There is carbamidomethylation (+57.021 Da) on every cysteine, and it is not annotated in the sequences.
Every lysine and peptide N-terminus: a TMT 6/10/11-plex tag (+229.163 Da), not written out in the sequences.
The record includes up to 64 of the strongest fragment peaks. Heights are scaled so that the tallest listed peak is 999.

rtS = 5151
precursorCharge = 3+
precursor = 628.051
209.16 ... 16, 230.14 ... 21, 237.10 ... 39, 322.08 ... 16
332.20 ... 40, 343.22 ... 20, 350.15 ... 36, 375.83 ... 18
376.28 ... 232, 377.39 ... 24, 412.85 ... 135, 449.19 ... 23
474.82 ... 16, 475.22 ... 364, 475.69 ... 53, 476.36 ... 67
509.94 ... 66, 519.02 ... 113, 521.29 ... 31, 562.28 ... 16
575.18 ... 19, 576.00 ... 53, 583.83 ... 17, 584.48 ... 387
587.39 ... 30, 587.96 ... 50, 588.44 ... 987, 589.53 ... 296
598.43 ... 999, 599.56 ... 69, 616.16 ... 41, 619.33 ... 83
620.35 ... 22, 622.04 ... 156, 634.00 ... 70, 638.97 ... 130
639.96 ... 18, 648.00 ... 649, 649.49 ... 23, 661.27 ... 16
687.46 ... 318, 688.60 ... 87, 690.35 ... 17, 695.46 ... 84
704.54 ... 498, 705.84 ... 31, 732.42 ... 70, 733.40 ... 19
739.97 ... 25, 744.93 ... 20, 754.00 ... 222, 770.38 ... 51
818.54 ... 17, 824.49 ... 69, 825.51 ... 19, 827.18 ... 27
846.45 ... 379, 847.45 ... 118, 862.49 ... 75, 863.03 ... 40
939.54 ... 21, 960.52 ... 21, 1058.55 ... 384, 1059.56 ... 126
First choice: IFELNPDHVLVK (almost certain, 99%)
PTMs: only the fixed ones
Chemical formula: C83[13C]8H146N18[15N]2O22
Theoretical neutral mass: 1881.1130 Da
Share of listed intensity explained: 82%
Observed mass: 1881.131 Da
Cleavage: one end was not made by the enzyme
Interpreted peaks:
- 598.43: b8++
- 588.44: y3
- 648.00: b9++
- 704.54: b10++
- 1058.55: b7
- 846.45: b5
- 475.22: y2
- 687.46: y4
- 589.53: y3 isotope
- 376.28: y1
- 754.00: b11++
- 622.04: p-H2O+++
- 412.85: y5++
- 638.97: b9-H2O++
- 1059.56: b7 isotope
- 847.45: b5 isotope
- 519.02: y7++
- 688.60: y4 isotope
- 695.46: b10-H2O++
- 619.33: b3
- 732.42: b4
- 824.49: y5
- 576.00: y8++
- 770.38: y11++
- 377.39: y1 isotope
- 620.35: b3 isotope
- 939.54: y6
- 343.22: b1
- 744.93: b11-H2O++
- 733.40: b4 isotope
- 825.51: y5 isotope

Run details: The sample was obtained from Escherichia coli. Experimental condition: strain: DH5-alpha; material: cell lysate digest; medium: LB broth. The protease here was trypsin. Setup: Orbitrap Fusion, CID. Fragment masses are of low resolution, good to about 0.5 m/z.